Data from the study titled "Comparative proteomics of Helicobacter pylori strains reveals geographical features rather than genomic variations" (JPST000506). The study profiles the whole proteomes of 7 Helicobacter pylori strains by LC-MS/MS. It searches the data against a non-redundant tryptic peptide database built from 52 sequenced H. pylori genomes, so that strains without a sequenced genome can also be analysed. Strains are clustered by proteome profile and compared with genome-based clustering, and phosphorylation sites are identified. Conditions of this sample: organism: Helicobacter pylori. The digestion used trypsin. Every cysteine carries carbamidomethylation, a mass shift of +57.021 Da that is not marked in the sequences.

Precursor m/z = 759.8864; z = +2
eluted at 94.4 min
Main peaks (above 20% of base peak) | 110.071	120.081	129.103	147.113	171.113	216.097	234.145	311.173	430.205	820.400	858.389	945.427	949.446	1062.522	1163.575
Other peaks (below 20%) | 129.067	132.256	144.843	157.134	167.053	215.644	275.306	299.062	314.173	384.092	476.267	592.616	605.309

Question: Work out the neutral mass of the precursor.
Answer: 1517.758 Da. Working: subtract the proton mass 1.00728 from the m/z, then multiply by 2.

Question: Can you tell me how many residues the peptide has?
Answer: 14 residues in total.

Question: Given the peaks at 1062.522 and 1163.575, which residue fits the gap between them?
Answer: The spacing comes out at 101.053. That corresponds to threonine (T), residue mass 101.048.

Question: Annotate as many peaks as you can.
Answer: 129.07 [internal-GA], 129.10 [y1-H2O], 147.11 [y1], 171.11 [b2], 216.10 [internal-NT], 234.15 [y2], 476.27 [y4], 605.31 [y5], 820.40 [y7], 949.45 [y8], 1062.52 [y9], 1163.58 [y10]

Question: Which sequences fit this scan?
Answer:
  IGANTLESQEEISK [0.99]

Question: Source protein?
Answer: D-3-phosphoglycerate dehydrogenase (C2R92_00755, A0A1V3B6D7, Helicobacter pylori), residues 281 to 294 (not unique: other genes encoding it, 28).